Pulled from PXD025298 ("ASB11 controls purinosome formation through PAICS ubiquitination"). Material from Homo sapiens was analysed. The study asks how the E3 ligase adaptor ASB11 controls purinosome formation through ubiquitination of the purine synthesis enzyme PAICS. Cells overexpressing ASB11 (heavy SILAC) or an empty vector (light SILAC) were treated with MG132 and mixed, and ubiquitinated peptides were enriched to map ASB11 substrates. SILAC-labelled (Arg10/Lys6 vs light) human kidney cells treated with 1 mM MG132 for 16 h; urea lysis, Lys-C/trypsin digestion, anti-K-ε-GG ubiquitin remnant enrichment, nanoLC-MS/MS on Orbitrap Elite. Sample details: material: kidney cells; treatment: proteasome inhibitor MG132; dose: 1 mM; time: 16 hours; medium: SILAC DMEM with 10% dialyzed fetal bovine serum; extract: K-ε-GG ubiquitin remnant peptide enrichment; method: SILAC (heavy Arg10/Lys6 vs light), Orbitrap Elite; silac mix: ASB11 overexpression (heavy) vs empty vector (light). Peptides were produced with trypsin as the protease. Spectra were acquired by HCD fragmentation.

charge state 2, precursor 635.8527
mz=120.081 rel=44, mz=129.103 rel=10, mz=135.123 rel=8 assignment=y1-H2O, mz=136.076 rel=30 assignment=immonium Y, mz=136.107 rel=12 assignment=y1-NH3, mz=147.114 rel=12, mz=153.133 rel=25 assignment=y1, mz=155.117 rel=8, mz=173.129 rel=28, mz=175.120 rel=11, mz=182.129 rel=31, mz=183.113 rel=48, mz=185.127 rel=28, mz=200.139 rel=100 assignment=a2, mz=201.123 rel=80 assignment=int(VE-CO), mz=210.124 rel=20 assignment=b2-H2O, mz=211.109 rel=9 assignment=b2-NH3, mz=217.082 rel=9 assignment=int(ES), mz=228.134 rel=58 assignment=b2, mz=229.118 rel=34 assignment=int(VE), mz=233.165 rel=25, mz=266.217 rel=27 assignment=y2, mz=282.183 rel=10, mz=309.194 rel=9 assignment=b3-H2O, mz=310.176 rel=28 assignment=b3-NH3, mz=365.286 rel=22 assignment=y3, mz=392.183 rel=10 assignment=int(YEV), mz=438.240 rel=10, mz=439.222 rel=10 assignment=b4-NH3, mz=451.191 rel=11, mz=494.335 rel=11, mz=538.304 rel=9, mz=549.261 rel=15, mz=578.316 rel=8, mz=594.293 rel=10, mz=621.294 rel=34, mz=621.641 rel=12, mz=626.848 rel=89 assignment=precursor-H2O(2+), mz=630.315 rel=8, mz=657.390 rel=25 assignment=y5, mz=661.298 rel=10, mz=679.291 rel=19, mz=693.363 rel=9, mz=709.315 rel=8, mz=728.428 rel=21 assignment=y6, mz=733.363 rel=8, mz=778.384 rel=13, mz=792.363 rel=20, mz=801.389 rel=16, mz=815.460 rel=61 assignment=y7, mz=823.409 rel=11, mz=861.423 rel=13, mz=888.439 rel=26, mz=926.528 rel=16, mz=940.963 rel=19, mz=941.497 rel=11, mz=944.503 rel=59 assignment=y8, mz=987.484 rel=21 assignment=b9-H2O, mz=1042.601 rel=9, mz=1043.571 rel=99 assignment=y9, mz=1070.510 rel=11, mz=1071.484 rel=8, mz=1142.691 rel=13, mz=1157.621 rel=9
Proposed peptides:
1. QVVESAYEVIK(+6.02), probability 0.99
PTMs: a heavy SILAC label on K11; Molecular formula: C51[13C]6H93N13O19; Theoretical neutral mass: 1269.6912 Da; Intensity explained: 58%; Measured neutral mass: 1269.691 Da; Residues the ladder does not order: Q1-V2, Y7-E8